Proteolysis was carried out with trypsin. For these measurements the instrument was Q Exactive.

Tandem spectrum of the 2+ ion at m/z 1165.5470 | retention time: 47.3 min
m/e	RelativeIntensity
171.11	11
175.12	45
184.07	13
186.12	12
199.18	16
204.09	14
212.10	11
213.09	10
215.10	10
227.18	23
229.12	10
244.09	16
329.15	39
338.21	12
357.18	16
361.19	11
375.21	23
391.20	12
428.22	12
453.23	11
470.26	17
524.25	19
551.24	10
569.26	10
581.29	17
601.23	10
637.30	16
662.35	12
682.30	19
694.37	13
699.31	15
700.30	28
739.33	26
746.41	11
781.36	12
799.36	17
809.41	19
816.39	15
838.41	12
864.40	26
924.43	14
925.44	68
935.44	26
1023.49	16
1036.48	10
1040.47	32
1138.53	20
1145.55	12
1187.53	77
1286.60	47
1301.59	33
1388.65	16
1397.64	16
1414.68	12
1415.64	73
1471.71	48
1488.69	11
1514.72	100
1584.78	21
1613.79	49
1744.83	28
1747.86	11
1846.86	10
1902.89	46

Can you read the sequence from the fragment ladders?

With m/z 1165.5470 and charge 2+, the precursor has a neutral mass of 2329.079 Da.

y ladder, read from the C-terminal end, beginning with water plus a proton (19.018):
y1 175.12: +156.10 = R
y? 361.19: +186.07 = a gap, perhaps W, or A + D, or E + G
y? 524.25: +163.06 = Y
y? 739.33: +215.08 = a gap, perhaps N + T, or Q + S
y? 838.41: +99.08 = V
y? 925.44: +87.03 = S
y? 1040.47: +115.03 = D
y? 1187.53: +147.06 = F
y? 1286.60: +99.07 = V
y? 1415.64: +129.04 = E
y? 1514.72: +99.08 = V
y? 1613.79: +99.07 = V
y? 1744.83: +131.04 = M
y? 1902.89: +158.06 = a gap, perhaps A + S, or G + T
Delta mass, final y ion to intact peptide (MH+): 427.20 = an open gap

Here is the b series, read from the N-terminus and starting from a proton (1.007):
b2 215.10: +214.09 = a gap, perhaps D + V
b3 329.15: +114.05 = N
b4 428.22: +99.07 = V
b? 816.39: +388.17 = an open gap

The steps fix <gap 214.09>NV<gap 158.06>MVVEVFDSV<gap 215.08>Y<gap 186.07>R, where a mass stands for residues that they leave open.

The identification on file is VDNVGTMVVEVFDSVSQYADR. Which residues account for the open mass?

214.09: VD, 214.095 by calculation
158.06: GT, 158.069 by calculation
215.08: SQ, 215.091 by calculation
186.07: AD, 186.064 by calculation
The peptide's calculated mass is 2329.090 Da.

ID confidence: high
Ions assigned:
ion	m/z
y1+	175.12
b2+	215.10
internal VE	229.12
b3+	329.15
y3+	361.19
b4+	428.22
y4+	524.25
b6-NH3+	569.26
b7-H2O+	699.31
b7-NH3+	700.30
y6+	739.33
b8-NH3+	799.36
b8+	816.39
y7+	838.41
y15-NH3++	864.40
y8+	925.44
y9+	1040.47
y10+	1187.53
y11+	1286.60
b13-NH3+	1388.65
y12-H2O+	1397.64
y12+	1415.64
y13+	1514.72
y14+	1613.79
y15+	1744.83
y17+	1902.89
Probably mixed in: QIIDQIETGFFTPSNPDMFK, charge 2, m/z 1164.57; its peaks: b4+ 470.26, y5+ 637.30, y9+ 1036.48, y13+ 1488.69